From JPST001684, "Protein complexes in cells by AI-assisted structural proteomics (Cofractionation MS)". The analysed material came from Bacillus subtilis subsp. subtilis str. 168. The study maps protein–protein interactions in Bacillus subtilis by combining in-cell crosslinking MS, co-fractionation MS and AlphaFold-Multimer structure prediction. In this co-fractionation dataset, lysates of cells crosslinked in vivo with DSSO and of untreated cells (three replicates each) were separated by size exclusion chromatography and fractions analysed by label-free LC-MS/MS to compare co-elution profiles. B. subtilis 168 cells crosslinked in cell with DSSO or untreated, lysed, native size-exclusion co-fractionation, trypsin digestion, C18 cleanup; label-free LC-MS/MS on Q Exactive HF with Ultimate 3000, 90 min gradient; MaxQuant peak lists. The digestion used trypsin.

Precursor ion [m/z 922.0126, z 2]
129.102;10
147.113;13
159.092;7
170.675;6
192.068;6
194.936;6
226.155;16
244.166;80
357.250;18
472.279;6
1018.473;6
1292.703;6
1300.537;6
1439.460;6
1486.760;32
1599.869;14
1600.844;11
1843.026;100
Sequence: RTLLTESKEEAIDLPK
Assignment confidence: fairly high
Alternative assignments: -
Modifications: none
Molecular formula: C80H139N21O28
Calculated mass: 1842.0098 Da
Precursor error: +0.4 ppm
Matched intensity: 83%
Backbone bonds with an ion: 4 of 15
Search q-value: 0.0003
Species: Bacillus subtilis
Precursor neutral mass: 1842.011 Da
Explained peaks: y1-H2O 129.10, y1 147.11, y2-H2O 226.16, y2 244.17, y3 357.25, y4 472.28, b13 1486.76, b14 1599.87, parent 1843.03